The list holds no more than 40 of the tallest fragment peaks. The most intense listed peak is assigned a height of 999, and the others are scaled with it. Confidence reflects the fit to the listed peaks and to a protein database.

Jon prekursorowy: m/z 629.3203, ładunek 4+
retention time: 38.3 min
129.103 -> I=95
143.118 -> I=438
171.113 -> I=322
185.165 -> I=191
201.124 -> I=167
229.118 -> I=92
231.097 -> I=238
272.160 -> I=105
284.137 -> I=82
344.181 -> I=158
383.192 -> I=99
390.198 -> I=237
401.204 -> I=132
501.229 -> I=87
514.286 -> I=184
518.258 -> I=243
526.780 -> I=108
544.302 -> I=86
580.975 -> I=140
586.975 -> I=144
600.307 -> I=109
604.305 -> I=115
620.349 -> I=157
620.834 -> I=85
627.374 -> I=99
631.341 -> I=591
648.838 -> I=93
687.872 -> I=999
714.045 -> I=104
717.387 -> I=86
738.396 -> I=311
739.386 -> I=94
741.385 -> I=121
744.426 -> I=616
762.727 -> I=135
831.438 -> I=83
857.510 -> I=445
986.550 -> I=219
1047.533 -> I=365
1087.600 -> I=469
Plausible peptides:
- VEM(ox)MFSHVLKPFPTHITQAER, tentative, 45%
- VEMM(ox)FSHVLKPFPTHITQAER, tentative, 45%
The doubt is over which residue is modified.
Peak annotations (first sequence): 604.305 [y5], 717.387 [y6], 526.780 [y9^2], 600.307 [y10^2], 648.838 [y11^2], 762.727 [y19^3], 229.118 [b2], 518.258 [y9-17^2], 201.124 [a2]

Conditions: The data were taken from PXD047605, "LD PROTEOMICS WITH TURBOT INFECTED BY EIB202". The material is from Scophthalmus maximus. Experimental condition: material: liver lipid droplets; time: 48 hours post-injection; treatment: PBS injection (control). The digestion used trypsin. Acquisition details: instrument Q Exactive HF, fragmentation HCD.